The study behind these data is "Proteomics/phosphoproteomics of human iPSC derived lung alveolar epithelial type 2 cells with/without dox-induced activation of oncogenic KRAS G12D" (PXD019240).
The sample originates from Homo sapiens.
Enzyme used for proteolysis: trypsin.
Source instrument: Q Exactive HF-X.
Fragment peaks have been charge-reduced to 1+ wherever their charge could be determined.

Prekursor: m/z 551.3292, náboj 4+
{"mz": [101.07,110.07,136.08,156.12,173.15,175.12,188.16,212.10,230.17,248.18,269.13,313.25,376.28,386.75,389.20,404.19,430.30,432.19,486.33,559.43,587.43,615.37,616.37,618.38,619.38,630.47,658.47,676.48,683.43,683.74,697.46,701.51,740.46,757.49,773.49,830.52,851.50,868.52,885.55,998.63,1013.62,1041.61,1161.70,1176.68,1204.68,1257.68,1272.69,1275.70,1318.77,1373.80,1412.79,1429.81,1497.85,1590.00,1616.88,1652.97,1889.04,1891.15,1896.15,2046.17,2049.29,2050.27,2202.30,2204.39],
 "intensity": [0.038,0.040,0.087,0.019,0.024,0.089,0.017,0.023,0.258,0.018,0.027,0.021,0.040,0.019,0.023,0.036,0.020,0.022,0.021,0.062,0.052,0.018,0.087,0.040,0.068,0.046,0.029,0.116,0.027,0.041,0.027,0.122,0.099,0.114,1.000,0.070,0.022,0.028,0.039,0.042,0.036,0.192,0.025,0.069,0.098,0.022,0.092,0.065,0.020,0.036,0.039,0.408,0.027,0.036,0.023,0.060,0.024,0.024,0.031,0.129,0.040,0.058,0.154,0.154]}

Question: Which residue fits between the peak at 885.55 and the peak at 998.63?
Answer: The distance between the peaks is 113.08, which fits the residue mass of leucine or isoleucine (L/I), 113.08.

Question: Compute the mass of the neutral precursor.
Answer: Subtract 1.00728 from the m/z and multiply the result by 4: 2201.288 Da.

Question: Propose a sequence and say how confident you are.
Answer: {"(+229.16)-K(+229.16)AN(+0.98)GPNYIQPQK(+229.16)R": 0.99}

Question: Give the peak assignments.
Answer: 773.49 -> b3, 1429.81 -> y10, 230.17 -> tag ion, 1041.61 -> b6, 2202.30 -> precursor, 757.49 -> y4, 740.46 -> y4-NH3, 1204.68 -> b7, 175.12 -> y1, 136.08 -> Y immonium, 830.52 -> b4, 1176.68 -> a7, 559.43 -> a1, 587.43 -> b1, 630.47 -> a2, 998.63 -> y6, 1412.79 -> y10-NH3, 885.55 -> y5, 101.07 -> Q immonium, 1013.62 -> a6, 658.47 -> b2, 868.52 -> y5-NH3, 269.13 -> internal GPN, 1161.70 -> y7, 212.10 -> internal PN, 432.19 -> internal GPNY, 486.33 -> internal QK(+229.16)

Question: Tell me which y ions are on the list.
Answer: y1, y4, y5, y6, y7 and y10.

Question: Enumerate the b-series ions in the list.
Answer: b1, b2, b3, b4, b6 and b7.

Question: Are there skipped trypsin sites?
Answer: n = 2; after K1 and K12.

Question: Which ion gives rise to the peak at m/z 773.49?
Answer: The peak at m/z 773.49 is the ion b3, which here means the first 3 residues (KAN), charge 1+.